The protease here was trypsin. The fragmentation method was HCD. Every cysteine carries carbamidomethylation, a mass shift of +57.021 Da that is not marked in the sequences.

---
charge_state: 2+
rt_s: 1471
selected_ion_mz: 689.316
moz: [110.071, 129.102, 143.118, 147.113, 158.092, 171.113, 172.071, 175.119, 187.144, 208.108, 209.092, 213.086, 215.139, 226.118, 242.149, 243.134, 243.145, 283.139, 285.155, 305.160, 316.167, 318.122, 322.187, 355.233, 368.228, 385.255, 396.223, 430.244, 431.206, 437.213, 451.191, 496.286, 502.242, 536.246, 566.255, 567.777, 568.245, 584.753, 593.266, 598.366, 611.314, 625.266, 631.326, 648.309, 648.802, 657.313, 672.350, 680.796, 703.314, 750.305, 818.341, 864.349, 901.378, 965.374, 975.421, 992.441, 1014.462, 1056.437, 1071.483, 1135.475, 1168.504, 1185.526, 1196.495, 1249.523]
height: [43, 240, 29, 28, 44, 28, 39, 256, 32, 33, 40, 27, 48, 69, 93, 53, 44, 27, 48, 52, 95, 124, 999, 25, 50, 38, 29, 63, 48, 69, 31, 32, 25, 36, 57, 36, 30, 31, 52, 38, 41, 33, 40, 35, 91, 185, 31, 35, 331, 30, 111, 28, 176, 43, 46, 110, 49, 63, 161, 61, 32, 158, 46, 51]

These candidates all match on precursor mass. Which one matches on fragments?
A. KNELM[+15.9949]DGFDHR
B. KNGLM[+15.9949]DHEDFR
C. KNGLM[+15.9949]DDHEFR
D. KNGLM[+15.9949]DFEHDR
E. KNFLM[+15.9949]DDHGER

Option B.

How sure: confident
Fragment matches: {"imm(H)": 110.071, "int GL-CO": 143.118, "y1-NH3+": 158.092, "int GL": 171.113, "int NG": 172.071, "y1+": 175.119, "b2-NH3+": 226.118, "b2+": 243.145, "b3-NH3+": 283.139, "int NGL": 285.155, "y2-NH3+": 305.160, "y2+": 322.187, "b4-NH3+": 396.223, "y3+": 437.213, "b5-CH4SO+": 496.286, "y9-CH4SO++": 536.246, "y4+": 566.255, "y9++": 568.245, "y10-CH4SO++": 593.266, "b6-CH4SO+": 611.314, "y10++": 625.266, "precursor-CH4SO++": 657.313, "precursor-NH3++": 680.796, "y5+": 703.314, "y6+": 818.341, "y7-CH4SO+": 901.378, "y7+": 965.374, "b9-CH4SO+": 992.441, "y8-CH4SO+": 1014.462, "b9+": 1056.437, "y9-CH4SO+": 1071.483, "y9+": 1135.475, "y10-CH4SO+": 1185.526, "y10+": 1249.523}